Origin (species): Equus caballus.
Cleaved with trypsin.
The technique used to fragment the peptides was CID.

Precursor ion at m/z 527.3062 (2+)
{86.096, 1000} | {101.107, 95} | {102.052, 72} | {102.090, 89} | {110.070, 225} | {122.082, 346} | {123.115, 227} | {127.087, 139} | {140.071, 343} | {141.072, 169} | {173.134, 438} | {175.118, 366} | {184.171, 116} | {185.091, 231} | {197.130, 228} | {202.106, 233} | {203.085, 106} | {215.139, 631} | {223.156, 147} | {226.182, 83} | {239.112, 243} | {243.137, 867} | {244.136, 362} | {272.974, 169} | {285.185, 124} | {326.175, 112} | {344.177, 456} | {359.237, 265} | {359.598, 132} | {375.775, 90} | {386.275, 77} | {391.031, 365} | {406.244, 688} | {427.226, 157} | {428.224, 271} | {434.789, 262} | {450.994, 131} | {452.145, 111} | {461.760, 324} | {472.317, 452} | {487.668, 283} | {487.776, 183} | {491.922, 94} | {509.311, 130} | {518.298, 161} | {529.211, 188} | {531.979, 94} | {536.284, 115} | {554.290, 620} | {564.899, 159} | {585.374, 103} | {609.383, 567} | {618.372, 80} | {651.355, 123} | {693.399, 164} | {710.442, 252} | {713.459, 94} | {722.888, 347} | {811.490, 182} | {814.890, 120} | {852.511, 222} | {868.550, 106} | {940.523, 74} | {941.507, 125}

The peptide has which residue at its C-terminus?
It is arginine (R).

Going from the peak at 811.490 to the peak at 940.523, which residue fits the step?
The two peaks differ by 129.033; this matches glutamate (E), residue mass 129.043.

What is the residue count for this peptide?
Length: 9 residues.

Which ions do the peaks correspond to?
{"y1": 175.118, "y3": 359.237, "y4": 472.317, "y5": 609.383, "y6": 710.442, "y7": 811.490, "y7^2+": 406.244, "y8": 940.523, "b2": 243.137, "b3": 344.177, "y6-NH3": 693.399, "y8-H2O^2+": 461.760, "b3-H2O": 326.175, "b4-H2O": 427.226, "a2": 215.139, "precursor-H2O^2+": 518.298, "int. TH": 239.112, "immonium L/I": 86.096, "immonium H": 110.070}

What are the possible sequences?
* LETTHLLAR (confidence 0.99)

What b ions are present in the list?
b2 and b3.

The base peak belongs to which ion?
mz=86.096; ion=immonium L/I; description=the immonium ion of leucine or isoleucine

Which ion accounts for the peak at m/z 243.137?
The peak at m/z 243.137 is assigned to b2, which represents the first 2 residues (LE), charge 1+.

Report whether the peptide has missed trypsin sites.
There are none.